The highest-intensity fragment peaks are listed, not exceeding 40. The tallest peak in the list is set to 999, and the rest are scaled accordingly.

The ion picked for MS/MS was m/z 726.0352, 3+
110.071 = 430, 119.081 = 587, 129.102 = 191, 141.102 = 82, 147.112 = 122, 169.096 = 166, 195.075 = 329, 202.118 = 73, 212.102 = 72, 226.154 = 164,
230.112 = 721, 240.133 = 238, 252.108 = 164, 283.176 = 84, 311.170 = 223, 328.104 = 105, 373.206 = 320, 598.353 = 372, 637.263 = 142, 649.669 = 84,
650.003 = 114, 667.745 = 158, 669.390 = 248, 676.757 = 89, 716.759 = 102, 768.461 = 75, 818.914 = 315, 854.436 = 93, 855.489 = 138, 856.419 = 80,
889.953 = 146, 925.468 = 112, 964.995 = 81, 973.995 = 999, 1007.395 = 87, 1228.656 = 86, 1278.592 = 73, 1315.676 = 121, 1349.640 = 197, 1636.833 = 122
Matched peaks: y1+ +K (147.112), y3+ +PE (373.206), y5+ +PK (598.353), y6+ +A (669.390), y7+ +V (768.461), y8+ +S (855.489), y12+ (1228.656), y13+ +S (1315.676), y16+ +PSH (1636.833), y16++ (818.914), y17++ +A (854.436), y18++ +A (889.953), y19++ +A (925.468), y20++ +P (973.995), y20+++ (649.669), b2+ +TQ (230.112), y1-H2O+ (129.102), y20-H2O++ (964.995), b2-H2O+ (212.102), a2+ (202.118), int. PA-CO (141.102), int. PA (169.096), int. PK (226.154), int. PAA (240.133), int. PAAA (311.170), H immonium (110.071), y20+++ isotope (650.003)
Leading candidate: TQPAAAPSHSSASQSVAPKPEK
Conf.: confident, 99%
Monoisotopic mass: 2175.0920 Da
Precursor mass error: -3.8 ppm
Explained intensity: 73%
Cleavages seen: 13 of 21
Species: Vibrio cholerae

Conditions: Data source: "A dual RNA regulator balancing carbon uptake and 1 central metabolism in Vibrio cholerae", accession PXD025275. The sample is from Vibrio cholerae O1 biovar El Tor str. N16961. Sample details: material: cell lysate immunoprecipitate; genotype: wild type with SPA-tagged vcdP over-expression plasmid; treatment: anti-FLAG pull-down; medium: LB; time: mid-log phase. Proteolytic enzyme: trypsin. Mass spectrometer Q Exactive Plus, fragmentation HCD.